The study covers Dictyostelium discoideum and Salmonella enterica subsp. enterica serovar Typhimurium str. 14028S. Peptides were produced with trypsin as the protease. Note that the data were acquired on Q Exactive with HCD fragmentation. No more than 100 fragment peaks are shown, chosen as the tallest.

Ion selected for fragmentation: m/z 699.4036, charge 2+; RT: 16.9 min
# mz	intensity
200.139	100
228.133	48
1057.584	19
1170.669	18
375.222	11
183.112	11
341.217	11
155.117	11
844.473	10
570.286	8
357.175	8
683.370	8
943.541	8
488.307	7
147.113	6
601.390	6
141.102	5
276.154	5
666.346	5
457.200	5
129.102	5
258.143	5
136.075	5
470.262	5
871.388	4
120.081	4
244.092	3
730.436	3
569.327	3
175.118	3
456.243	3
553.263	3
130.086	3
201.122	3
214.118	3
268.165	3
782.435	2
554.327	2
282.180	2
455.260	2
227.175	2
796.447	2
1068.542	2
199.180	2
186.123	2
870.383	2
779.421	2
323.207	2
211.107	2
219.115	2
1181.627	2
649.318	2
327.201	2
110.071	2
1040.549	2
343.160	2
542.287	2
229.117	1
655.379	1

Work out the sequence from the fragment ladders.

In neutral form, the 2+ precursor at m/z 699.4036 has a mass of 1396.793 Da.

y ions read from the C-terminal end; the starting point is water plus a proton (19.018):
y1 147.113: +128.095 = K
y2 276.154: +129.041 = E
y3 375.222: +99.068 = V
y4 488.307: +113.085 = L/I
y5 601.390: +113.083 = L/I
y6 730.436: +129.046 = E
y7 844.473: +114.037 = N
y8 943.541: +99.068 = V
y9 1057.584: +114.043 = N
y10 1170.669: +113.085 = L/I
From the last y ion to the intact peptide (MH+): 227.13 = possibly A + R, or L/I + N, or Q + V (order not shown)

With a proton (1.007) as the starting point, the b ladder from the N-terminus reads:
b2 228.133: +227.126 = possibly A + R, or L/I + N, or Q + V (order not shown)
b3 341.217: +113.084 = L/I
b4 455.260: +114.043 = N
b5 554.327: +99.067 = V

What the steps support is [227.126 Da]LNVNELLVEK; they leave the rest open. Any L could be I.

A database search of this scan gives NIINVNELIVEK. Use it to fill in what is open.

227.126 Da is NI, whose residues add up to 227.127.
Whole peptide: calculated 1396.793 Da, measured 1396.793.

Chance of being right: 99%
Fragment assignments:
| m/z | ion |
|---|---|
| 129.10 | y(1)-H2O |
| 130.09 | y(1)-NH3 |
| 147.11 | y(1) |
| 186.12 | int(NV-CO) |
| 199.18 | int(II-CO) |
| 200.14 | a(2) |
| 201.12 | int(VE-CO) |
| 211.11 | b(2)-NH3 |
| 214.12 | int(NV) |
| 227.18 | int(II) |
| 228.13 | b(2) |
| 229.12 | int(VE) |
| 244.09 | int(NE) |
| 258.14 | y(2)-H2O |
| 276.15 | y(2) |
| 323.21 | b(3)-H2O |
| 327.20 | int(INV) |
| 341.22 | b(3) |
| 343.16 | int(VNE) |
| 357.18 | int(NEL) |
| 375.22 | y(3) |
| 455.26 | b(4) |
| 456.24 | int(VNEL) |
| 457.20 | int(NVNE) |
| 470.26 | int(NELI) |
| 488.31 | y(4) |
| 554.33 | b(5) |
| 601.39 | y(5) |
| 730.44 | y(6) |
| 844.47 | y(7) |
| 943.54 | y(8) |
| 1057.58 | y(9) |
| 1170.67 | y(10) |